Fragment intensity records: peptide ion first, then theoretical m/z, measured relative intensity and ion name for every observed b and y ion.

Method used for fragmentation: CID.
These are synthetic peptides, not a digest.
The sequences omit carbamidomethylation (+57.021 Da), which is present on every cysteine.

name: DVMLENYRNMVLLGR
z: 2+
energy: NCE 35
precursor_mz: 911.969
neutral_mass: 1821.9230
n	m/z	Rel. Int.	annotation
1	345.224	2	y3
2	346.143	3	b3
3	458.309	5	y4
4	459.227	2	b4
5	479.784	1	y8^2
6	557.377	4	y5
7	561.316	3	y9^2
8	568.264	1	b9^2
9	618.338	21	y10^2
10	633.784	3	b10^2
11	682.859	2	y11^2
12	683.318	3	b11^2
13	688.417	4	y6
14	702.313	2	b6
15	739.860	2	b12^2
16	796.402	2	b13^2
17	802.460	9	y7
18	804.921	3	y13^2
19	854.455	100	y14^2
20	865.376	1	b7
21	1021.477	4	b8
22	1135.520	3	b9
23	1266.561	4	b10
24	1365.629	6	b11
25	1478.713	6	b12
26	1591.797	4	b13
27	1648.819	5	b14

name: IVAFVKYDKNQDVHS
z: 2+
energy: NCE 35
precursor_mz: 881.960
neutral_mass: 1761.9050
n	m/z	Rel. Int.	annotation
1	284.197	3	b3
2	342.177	6	y3
3	431.265	8	b4
4	457.204	4	y4
5	530.334	9	b5
6	585.263	3	y5
7	617.297	4	y10^2
8	658.429	5	b6
9	666.831	2	y11^2
10	699.306	8	y6
11	711.375	2	b12^2
12	740.365	9	y12^2
13	760.909	3	b13^2
14	775.884	17	y13^2
15	821.492	15	b7
16	825.418	3	y14^2
17	827.401	18	y7
18	829.438	100	b14^2
19	936.519	18	b8
20	942.428	10	y8
21	1064.614	7	b9
22	1105.491	24	y9
23	1178.657	2	b10
24	1233.586	20	y10
25	1306.715	5	b11
26	1332.654	7	y11
27	1421.742	17	b12
28	1479.723	1	y12
29	1520.811	25	b13
30	1550.760	1	y13

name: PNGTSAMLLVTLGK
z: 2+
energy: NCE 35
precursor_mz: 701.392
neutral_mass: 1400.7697
n	m/z	Rel. Int.	annotation
1	204.134	8	y2
2	212.103	11	b2
3	269.124	9	b3
4	317.218	15	y3
5	370.172	14	b4
6	372.255	2	y7^2
7	418.266	67	y4
8	457.204	7	b5
9	473.294	6	y9^2
10	516.810	3	y10^2
11	517.334	48	y5
12	528.241	8	b6
13	567.334	8	y11^2
14	595.844	9	y12^2
15	630.419	57	y6
16	652.866	6	y13^2
17	659.282	15	b7
18	743.503	57	y7
19	772.366	16	b8
20	874.543	78	y8
21	885.450	18	b9
22	945.580	62	y9
23	984.518	27	b10
24	1032.612	100	y10
25	1085.566	9	b11
26	1133.660	31	y11
27	1190.681	92	y12
28	1198.650	7	b12
29	1255.672	7	b13
30	1304.724	23	y13

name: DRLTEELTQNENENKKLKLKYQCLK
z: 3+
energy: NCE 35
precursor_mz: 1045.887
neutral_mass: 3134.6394
n	m/z	Rel. Int.	annotation
1	385.219	3	b3
2	420.228	21	y3
3	486.267	7	b4
4	548.286	10	y4
5	597.357	7	y9^2
6	615.310	28	b5
7	661.405	21	y10^2
8	665.318	3	b11^2
9	711.349	76	y5
10	722.339	7	b12^2
11	725.452	21	y11^2
12	744.352	41	b6
13	782.474	45	y12^2
14	786.860	7	b13^2
15	839.444	72	y6
16	843.882	7	b14^2
17	846.995	10	y13^2
18	857.436	55	b7
19	904.017	48	y14^2
20	907.929	21	b15^2
21	952.528	100	y7
22	958.484	72	b8
23	968.538	10	y15^2
24	971.977	62	b16^2
25	1025.559	28	y16^2
26	1028.519	97	b17^2
27	1080.623	72	y8
28	1086.543	41	b9
29	1089.589	3	y17^2
30	1092.566	76	b18^2
31	1140.112	83	y18^2
32	1149.108	76	b19^2
33	1193.708	86	y9
34	1196.655	34	y19^2
35	1200.585	28	b10
36	1213.156	86	b20^2
37	1261.176	38	y20^2
38	1294.688	55	b21^2
39	1321.802	65	y10
40	1325.697	7	y21^2
41	1329.628	52	b11
42	1358.717	59	b22^2
43	1376.221	10	y22^2
44	1432.763	21	y23^2
45	1438.732	10	b23^2
46	1443.671	17	b12
47	1449.897	10	y11
48	1495.274	10	b24^2
49	1563.940	3	y12
50	1572.714	48	b13
51	1686.757	17	b14
52	1814.852	21	b15

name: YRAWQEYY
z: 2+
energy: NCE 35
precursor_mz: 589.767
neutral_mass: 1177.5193
n	m/z	Rel. Int.	annotation
1	182.081	17	y1
2	320.172	8	b2
3	345.145	30	y2
4	391.209	2	b3
5	417.698	4	b6^2
6	474.187	7	y3
7	499.230	100	b7^2
8	508.235	4	y7^2
9	577.288	13	b4
10	602.246	4	y4
11	705.347	25	b5
12	788.325	1	y5
13	834.389	51	b6
14	859.362	6	y6
15	997.453	60	b7